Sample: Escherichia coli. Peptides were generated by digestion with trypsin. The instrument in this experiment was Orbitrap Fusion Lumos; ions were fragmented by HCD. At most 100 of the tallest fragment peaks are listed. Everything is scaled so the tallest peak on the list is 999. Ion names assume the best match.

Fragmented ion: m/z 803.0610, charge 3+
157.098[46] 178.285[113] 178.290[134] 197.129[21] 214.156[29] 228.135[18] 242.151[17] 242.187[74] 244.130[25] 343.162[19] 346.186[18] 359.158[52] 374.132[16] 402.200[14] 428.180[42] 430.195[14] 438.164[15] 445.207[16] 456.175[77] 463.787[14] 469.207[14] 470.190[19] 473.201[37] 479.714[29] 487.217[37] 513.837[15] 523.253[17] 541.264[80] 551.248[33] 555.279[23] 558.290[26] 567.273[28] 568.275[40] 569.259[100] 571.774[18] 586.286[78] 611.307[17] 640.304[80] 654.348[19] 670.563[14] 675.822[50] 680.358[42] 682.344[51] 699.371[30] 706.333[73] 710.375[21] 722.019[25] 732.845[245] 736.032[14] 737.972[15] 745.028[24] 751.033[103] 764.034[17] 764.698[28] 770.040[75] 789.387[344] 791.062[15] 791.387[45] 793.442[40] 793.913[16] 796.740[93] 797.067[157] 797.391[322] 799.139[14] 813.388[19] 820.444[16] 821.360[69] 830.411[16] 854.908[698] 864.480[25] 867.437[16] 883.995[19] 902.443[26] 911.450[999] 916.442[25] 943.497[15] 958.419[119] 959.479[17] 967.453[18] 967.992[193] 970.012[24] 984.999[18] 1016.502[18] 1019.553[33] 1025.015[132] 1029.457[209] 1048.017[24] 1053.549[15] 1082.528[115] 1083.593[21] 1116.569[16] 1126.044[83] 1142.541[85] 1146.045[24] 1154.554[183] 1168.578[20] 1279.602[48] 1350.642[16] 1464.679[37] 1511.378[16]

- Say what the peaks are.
  y3+ = 346.186; y6+ = 706.333; y7+ = 821.360; y8+ = 958.419; y8++ = 479.714; y9+ = 1029.457; y10+ = 1142.541; y10++ = 571.774; y11+ = 1279.602; y11++ = 640.304; y12+ = 1350.642; y12++ = 675.822; y13+ = 1464.679; y13++ = 732.845; y14++ = 789.387; y15++ = 854.908; y16++ = 911.450; y17++ = 967.992; y18++ = 1025.015; y19++ = 1082.528; y19+++ = 722.019; y20++ = 1126.044; y20+++ = 751.033; y21++ = 1154.554; y21+++ = 770.040; b2+ = 157.098; b3+ = 244.130; b4+ = 359.158; b5+ = 473.201; b6+ = 586.286; b7+ = 699.371; b8+ = 830.411; b9+ = 943.497; b15++ = 793.913; y16-H2O++ = 902.443; y17-NH3++ = 959.479; y18-NH3++ = 1016.502; y21-NH3++ = 1146.045; b5-NH3+ = 456.175; b6-H2O+ = 568.275; b6-NH3+ = 569.259; b7-NH3+ = 682.344; b8-NH3+ = 813.388; a5+ = 445.207; a6+ = 558.290; p-NH3+++ = 797.391; NL internal = 228.135; DNL internal = 343.162; GSDN internal = 374.132; SDNL internal = 430.195

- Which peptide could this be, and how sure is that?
  1. VGSDNLLMINAHIAHDC(cam)TVGNR, 0.99
Probably mixed in: QLADGTAKPEVQDETLVTYAEK/3 at m/z 802.74, with b2+ = 242.151; y5+ = 611.307; y6+ = 710.375; y9+ = 1053.549; y10+ = 1168.578